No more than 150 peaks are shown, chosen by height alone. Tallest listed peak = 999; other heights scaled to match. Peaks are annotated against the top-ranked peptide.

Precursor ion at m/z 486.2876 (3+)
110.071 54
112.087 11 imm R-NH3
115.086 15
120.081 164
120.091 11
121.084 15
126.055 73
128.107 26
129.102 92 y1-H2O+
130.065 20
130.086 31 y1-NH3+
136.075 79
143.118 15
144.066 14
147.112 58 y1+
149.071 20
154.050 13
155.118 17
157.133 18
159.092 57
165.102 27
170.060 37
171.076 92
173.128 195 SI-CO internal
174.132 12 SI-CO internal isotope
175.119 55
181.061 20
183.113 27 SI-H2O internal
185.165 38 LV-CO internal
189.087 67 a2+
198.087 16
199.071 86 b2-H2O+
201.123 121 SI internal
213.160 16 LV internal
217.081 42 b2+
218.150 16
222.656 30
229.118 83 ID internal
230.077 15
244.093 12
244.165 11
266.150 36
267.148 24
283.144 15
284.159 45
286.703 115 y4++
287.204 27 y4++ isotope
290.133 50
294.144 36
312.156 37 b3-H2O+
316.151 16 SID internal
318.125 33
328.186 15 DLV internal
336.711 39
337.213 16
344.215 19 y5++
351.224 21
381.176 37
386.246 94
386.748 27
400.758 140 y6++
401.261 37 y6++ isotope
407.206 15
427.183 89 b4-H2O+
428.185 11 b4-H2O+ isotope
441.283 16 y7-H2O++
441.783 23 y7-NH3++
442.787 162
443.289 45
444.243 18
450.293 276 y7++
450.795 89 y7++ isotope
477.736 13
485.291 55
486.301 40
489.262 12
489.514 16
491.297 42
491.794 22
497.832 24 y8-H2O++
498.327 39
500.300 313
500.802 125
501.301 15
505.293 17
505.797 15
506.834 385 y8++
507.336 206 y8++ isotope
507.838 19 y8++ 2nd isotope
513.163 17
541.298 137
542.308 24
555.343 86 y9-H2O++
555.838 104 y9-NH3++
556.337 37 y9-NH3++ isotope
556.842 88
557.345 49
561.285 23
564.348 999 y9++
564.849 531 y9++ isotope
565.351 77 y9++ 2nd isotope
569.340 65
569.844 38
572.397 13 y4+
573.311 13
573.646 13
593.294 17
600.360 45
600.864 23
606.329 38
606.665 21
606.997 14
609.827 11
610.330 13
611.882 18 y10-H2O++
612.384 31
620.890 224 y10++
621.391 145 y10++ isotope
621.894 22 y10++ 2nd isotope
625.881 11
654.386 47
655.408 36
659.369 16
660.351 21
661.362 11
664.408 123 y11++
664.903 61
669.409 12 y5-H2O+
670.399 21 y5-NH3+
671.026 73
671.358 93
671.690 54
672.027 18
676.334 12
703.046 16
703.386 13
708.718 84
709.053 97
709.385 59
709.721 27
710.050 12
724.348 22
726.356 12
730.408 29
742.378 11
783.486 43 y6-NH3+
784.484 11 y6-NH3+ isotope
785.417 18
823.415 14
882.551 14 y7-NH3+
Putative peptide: ESIDLVLDRIRK (prob. 0.99)
Modified residues: none
Elemental formula: C63H113N19O20
Calculated mass: 1455.8409 Da
Mass error: +0.0 ppm
Intensity explained: 56%
Backbone bonds with an ion: 9 of 11

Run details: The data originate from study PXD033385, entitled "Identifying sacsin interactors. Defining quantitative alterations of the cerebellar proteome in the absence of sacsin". Species in the dataset: Homo sapiens and Mus musculus. Recorded for this sample: strain: C57BL/6; material: cerebellum; genotype: Sacs knockout; extract: whole tissue lysate (8 M urea); method: Orbitrap Exploris 480. The enzyme used for digestion was trypsin. Fragmentation | HCD.